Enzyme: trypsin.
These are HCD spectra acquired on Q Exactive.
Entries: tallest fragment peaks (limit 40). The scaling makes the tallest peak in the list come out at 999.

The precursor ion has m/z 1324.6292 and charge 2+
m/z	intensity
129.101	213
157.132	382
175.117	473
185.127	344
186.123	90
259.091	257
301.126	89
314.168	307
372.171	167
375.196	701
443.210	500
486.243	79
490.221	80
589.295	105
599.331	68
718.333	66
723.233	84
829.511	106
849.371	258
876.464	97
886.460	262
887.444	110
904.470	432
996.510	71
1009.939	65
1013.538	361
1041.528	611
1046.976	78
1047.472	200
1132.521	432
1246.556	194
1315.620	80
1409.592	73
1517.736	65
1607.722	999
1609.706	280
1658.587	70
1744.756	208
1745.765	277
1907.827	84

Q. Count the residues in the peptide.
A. 23 amino acid residues.

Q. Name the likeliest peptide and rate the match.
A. AIEEIGKYHPTYNPSVMEVDAER (99%)

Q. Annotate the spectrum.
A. a2 157.132 | y1 175.117 | b2 185.127 | int. GK 186.123 | int. EE 259.091 | int. YH 301.126 | b3 314.168 | int. IEE 372.171 | y3 375.196 | b4 443.210 | int. GKYH 486.243 | y4 490.221 | y5 589.295 | y6 718.333 | y7 849.371 | b8-18 886.460 | b8-17 887.444 | b8 904.470 | a9 1013.538 | b9 1041.528 | y18^2 1046.976 | y10 1132.521 | y11 1246.556 | p-18^2 1315.620 | y14 1607.722 | y16 1907.827

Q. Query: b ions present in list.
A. b2, b3, b4, b8 and b9.

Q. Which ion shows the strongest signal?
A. m/z 1607.722 is assigned as y14, that is, the last 14 residues (PTYNPSVMEVDAER), charge 1+.